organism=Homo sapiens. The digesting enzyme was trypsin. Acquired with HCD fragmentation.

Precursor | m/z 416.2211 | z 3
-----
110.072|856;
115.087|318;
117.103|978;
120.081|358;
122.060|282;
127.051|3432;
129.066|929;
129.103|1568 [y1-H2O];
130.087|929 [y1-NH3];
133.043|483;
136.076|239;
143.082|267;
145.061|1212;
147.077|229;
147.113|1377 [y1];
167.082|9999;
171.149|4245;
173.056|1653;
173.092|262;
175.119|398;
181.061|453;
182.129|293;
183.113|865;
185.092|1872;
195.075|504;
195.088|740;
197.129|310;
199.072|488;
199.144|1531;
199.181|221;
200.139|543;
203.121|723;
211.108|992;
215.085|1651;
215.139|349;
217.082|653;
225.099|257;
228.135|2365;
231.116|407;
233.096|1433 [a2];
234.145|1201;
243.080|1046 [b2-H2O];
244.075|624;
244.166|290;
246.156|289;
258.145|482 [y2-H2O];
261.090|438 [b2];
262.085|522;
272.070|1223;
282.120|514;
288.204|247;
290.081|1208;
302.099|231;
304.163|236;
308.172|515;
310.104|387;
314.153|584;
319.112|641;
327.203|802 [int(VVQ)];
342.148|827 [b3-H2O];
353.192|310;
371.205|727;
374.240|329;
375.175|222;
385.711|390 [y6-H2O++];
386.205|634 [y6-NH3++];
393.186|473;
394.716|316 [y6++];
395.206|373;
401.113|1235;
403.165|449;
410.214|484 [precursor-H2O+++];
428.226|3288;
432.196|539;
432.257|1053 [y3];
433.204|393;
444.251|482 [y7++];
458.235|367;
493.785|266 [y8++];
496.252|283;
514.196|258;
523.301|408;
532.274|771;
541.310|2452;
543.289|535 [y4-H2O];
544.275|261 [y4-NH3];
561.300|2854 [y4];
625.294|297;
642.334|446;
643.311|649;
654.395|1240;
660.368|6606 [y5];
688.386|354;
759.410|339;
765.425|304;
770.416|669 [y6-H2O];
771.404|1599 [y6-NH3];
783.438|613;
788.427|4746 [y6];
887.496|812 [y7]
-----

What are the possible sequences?
EMVVQVEREK
Posterior probability: 0.99

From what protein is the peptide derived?
A-kinase anchor protein 12 (AKAP12, Q02952), residues 1336 to 1345.

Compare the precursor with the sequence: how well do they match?
The m/z calculates to 416.2202, so the error is +2.2 ppm.

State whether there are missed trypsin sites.
missed=1; after R8.